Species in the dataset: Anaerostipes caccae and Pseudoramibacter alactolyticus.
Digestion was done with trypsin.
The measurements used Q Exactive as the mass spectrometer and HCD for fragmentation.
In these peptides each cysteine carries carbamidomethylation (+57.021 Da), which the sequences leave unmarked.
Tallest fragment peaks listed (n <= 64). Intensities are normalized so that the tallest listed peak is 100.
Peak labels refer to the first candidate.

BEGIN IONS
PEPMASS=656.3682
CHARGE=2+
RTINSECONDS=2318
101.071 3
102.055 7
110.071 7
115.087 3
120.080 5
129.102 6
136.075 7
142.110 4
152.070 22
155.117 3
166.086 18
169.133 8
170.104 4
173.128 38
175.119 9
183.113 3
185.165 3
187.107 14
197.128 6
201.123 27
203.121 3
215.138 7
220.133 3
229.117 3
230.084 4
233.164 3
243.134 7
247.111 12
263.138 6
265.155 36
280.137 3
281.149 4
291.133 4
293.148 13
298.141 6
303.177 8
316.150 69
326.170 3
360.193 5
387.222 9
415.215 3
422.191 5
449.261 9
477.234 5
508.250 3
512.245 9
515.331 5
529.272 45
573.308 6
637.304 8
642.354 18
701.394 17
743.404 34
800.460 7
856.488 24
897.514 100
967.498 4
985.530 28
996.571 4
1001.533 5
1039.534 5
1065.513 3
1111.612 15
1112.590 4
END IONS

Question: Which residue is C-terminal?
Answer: R, arginine.

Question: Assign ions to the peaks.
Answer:
y1 +R: 175.12
y5: 515.33
y7 +GE: 701.39
y8 +V: 800.46
y9 +P: 897.51
y9²⁺: 449.26
y10 +V: 996.57
y11 +D: 1111.61
b2 +SI: 201.12
b3 +D: 316.15
b4 +V: 415.22
b10: 967.50
b2-H2O: 183.11
b3-H2O: 298.14
a2: 173.13
a4: 387.22
internal VP-CO: 169.13
internal VP: 197.13
internal ID: 229.12
Imm-E: 102.06

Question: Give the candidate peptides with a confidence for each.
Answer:
1. SIDVPVGEAVLGR, 0.99

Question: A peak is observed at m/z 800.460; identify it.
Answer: m/z 800.460 is labelled y8, which refers to the last 8 residues (VGEAVLGR), charge 1+.

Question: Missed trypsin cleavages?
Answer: Missed cleavages: none.

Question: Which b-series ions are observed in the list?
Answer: b2, b3, b4 and b10.